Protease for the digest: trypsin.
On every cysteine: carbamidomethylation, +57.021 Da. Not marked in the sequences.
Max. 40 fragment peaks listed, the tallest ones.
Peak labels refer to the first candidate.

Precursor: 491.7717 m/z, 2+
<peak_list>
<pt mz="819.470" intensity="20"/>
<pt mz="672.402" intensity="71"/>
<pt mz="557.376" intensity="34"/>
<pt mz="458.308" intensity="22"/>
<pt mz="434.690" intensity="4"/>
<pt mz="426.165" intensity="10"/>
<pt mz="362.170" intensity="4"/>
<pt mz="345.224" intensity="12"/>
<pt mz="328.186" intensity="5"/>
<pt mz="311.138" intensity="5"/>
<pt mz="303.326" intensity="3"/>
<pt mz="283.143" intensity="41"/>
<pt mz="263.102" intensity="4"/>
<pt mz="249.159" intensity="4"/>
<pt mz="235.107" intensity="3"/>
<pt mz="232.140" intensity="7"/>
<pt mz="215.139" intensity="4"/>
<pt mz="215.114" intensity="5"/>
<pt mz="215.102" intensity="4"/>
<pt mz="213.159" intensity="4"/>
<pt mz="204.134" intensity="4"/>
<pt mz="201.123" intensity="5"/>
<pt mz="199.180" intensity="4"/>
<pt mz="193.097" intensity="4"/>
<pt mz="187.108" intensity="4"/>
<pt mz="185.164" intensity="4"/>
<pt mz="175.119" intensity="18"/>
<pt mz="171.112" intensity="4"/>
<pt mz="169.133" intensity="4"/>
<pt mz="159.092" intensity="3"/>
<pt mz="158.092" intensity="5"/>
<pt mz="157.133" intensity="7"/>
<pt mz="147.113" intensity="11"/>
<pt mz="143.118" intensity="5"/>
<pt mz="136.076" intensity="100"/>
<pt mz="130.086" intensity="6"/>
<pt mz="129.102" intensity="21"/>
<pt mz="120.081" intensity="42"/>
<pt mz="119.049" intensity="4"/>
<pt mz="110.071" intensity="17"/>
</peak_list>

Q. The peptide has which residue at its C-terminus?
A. R, that is, arginine.

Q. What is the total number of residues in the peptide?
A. Residues: 8.

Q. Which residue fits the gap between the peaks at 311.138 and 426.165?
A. Gap 115.027: aspartate (D), residue mass 115.027.

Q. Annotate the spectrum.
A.
175.119  y1 +R
232.140  y2 +G
345.224  y3 +I
458.308  y4 +L
557.376  y5 +V
672.402  y6 +D
819.470  y7 +F
311.138  b2 +YF
426.165  b3 +D
158.092  y1-NH3
215.114  y2-NH3
283.143  a2
143.118  internal-IG-CO
171.112  internal-IG
185.164  internal-VL-CO
187.108  internal-DV-CO
213.159  internal-VL
215.102  internal-DV
235.107  internal-FD-CO
263.102  internal-FD
328.186  internal-DVL
362.170  internal-FDV
120.081  imm F
136.076  imm Y

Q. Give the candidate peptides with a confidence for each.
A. YFDVLIGR [near certain, 99%]